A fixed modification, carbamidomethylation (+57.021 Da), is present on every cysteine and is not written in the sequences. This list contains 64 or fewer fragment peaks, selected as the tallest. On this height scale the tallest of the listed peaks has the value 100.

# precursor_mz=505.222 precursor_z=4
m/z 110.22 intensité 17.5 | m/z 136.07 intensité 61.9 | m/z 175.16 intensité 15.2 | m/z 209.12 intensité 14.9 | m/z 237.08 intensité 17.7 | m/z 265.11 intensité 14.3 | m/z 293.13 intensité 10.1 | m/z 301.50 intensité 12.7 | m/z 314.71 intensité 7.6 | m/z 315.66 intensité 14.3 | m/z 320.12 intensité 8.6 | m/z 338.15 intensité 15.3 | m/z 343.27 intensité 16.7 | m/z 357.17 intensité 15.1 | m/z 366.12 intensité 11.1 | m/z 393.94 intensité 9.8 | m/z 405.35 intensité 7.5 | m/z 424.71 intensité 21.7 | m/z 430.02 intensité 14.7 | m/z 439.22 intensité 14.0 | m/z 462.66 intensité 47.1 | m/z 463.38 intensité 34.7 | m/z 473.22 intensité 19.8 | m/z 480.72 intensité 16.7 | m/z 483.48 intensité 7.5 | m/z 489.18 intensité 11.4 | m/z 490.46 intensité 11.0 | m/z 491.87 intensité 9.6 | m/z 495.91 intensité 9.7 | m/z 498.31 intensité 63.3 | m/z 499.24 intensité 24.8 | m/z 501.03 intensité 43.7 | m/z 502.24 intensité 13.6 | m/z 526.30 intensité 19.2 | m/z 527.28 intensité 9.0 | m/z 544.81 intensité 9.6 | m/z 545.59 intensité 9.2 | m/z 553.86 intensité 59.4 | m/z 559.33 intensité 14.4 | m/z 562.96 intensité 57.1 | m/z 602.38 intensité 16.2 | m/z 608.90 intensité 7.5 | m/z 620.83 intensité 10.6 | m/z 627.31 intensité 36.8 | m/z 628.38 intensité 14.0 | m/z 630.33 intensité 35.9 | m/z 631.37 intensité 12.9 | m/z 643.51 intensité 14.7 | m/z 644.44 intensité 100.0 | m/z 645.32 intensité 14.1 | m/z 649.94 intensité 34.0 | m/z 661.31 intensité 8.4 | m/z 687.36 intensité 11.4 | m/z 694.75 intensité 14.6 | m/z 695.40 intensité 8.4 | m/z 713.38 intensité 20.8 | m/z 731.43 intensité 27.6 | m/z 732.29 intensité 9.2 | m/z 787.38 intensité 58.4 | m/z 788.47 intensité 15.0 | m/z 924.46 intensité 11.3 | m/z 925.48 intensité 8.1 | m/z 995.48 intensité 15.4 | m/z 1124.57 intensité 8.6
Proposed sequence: ASRGEETYEAHCTSTYR (99%)
Elemental formula: C82H124N26O32S
Calculated mass: 2016.8596 Da
Share of listed intensity explained: 68%
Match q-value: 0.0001
Stretches of unproven order: R3-E6
Peak assignments: 175.16 -> y1, 338.15 -> y2, 439.22 -> y3, 526.30 -> y4, 627.31 -> y5, 787.38 -> y6, 924.46 -> y7, 462.66 -> y7++, 995.48 -> y8, 498.31 -> y8++, 1124.57 -> y9, 562.96 -> y9++, 644.44 -> y10++, 694.75 -> y11++, 620.83 -> y15+++, 649.94 -> y16+++, 630.33 -> b6, 315.66 -> b6++, 731.43 -> b7, 366.12 -> b7++, 553.86 -> y9-H2O++, 713.38 -> b7-H2O, 405.35 -> b11-H2O+++, 687.36 -> b12-H2O++, 501.03 -> p-H2O++++, 110.22 -> imm H, 136.07 -> imm Y, 527.28 -> y4 13C, 628.38 -> y5 13C, 631.37 -> b6 13C, 732.29 -> b7 13C, 788.47 -> y6 13C, 925.48 -> y7 13C

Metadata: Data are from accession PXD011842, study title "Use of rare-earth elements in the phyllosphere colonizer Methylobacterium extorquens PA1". Sample source (organism): Methylorubrum extorquens PA1. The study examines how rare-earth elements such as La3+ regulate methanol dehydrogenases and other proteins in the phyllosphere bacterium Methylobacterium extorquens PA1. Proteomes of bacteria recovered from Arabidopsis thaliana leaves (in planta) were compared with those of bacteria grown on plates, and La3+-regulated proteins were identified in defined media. The sample: strain: PA1; material: bacterial cells; setting: in planta (Arabidopsis thaliana phyllosphere). Digestion of the proteins employed trypsin. The peptide ions were fragmented by HCD; the mass spectrometer was Orbitrap Fusion. The fragment scans are low resolution (about ±0.5 m/z).